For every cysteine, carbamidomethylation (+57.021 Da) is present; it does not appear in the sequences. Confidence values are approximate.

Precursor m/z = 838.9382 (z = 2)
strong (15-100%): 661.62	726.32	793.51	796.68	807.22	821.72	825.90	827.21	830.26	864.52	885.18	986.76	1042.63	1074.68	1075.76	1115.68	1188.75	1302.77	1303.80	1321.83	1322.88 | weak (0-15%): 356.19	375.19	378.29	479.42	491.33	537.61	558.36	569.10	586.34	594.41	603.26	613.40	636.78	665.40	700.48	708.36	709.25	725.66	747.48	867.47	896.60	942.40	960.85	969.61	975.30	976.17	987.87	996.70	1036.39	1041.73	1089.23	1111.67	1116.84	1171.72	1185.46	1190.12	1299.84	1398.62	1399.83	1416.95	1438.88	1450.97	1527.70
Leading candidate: NFINNPLAQADWAAK[+4.0251] (0.99)
PTMs: a SILAC label on K15
Molecular formula: C76H109[2H]4N21O22
Theoretical neutral mass: 1675.8620 Da
Intensity explained: 30%
Bonds covered: 10 of 14
Protein's organism: Homo sapiens
Neutral mass: 1675.862 Da
Peak labels:
- 479.42: y4
- 594.41: y5
- 665.40: y6
- 793.51: y7
- 864.52: y8
- 1074.68: y10
- 1188.75: y11
- 1302.77: y12
- 708.36: y13^2
- 375.19: b3
- 603.26: b5
- 700.48: b6
- 1171.72: y11-NH3
- 586.34: b5-NH3
- 867.47: b8-NH3
- 1438.88: b13-NH3
- 830.26: p-H2O^2
- 1075.76: y10 isotope
- 1303.80: y12 isotope

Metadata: organism=Homo sapiens. Sample conditions: strain: Flp-In T-REx 293; material: cells; time: 3 h induction. The proteins underwent trypsin digestion. For these measurements the instrument was LTQ Orbitrap Elite. Fragment m/z values are accurate only to about 0.5.